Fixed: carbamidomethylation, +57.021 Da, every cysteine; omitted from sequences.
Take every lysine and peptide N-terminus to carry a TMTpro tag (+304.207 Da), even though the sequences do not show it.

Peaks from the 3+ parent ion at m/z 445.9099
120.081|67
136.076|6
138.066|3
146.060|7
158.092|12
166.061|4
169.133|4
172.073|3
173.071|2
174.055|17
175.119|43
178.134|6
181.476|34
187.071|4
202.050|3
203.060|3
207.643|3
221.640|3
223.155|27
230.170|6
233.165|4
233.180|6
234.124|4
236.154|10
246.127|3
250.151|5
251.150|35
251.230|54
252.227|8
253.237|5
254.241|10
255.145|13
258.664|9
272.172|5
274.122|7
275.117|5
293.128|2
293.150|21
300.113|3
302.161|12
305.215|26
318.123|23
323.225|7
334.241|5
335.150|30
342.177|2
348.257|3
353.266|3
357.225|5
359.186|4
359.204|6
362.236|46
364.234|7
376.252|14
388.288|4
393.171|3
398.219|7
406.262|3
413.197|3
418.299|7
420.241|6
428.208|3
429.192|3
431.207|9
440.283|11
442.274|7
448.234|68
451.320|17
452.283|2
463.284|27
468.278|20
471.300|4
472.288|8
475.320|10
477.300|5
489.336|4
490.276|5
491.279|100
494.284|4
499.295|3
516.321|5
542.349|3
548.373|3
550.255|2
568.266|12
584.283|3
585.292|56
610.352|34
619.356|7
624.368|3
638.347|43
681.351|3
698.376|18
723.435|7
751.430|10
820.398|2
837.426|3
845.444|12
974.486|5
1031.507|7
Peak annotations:
175.119 y(1) +R
335.150 y(2) +C
448.234 y(3) +L
585.292 y(4) +H
293.150 y(4)^2+
698.376 y(5) +L
845.444 y(6) +F
974.486 y(7) +E
362.236 b(1) +G
491.279 b(2) +E
638.347 b(3) +F
751.430 b(4) +L
158.092 y(1)-NH3
318.123 y(2)-NH3
431.207 y(3)-NH3
568.266 y(4)-NH3
681.351 y(5)-NH3
334.241 a(1)
463.284 a(2)
610.352 a(3)
723.435 a(4)
223.155 internal LH-CO
246.127 internal LC-CO
251.150 internal LH
274.122 internal LC
364.234 internal LHL
398.219 internal FLH
120.081 imm(F)
305.215 intact tag
Putative peptide: GEFLHLCR (99%)
Mods: only the fixed ones
Molecular formula: C53[13C]7H95N15[15N]2O15S
Precursor mass error: -0.8 ppm
Matched intensity: 62%
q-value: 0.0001
Neutral mass: 1334.708 Da
Order not fixed by the main ion series: none

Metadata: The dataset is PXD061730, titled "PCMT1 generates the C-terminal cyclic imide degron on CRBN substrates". The study covers Homo sapiens and Mus musculus. The study tests whether the enzyme PCMT1 forms the C-terminal cyclic imide degron recognised by cereblon (CRBN), and how PCMT1 and CRBN regulate substrates such as GLUL and PPA1. The deposited runs are high-pH fractions of one TMT-multiplexed proteome of hippocampus from wild-type and Crbn knockout mice, with 4 mice per genotype. Enzymatic digestion was performed using trypsin. Tandem mass spectra were obtained on Orbitrap Eclipse by means of HCD fragmentation.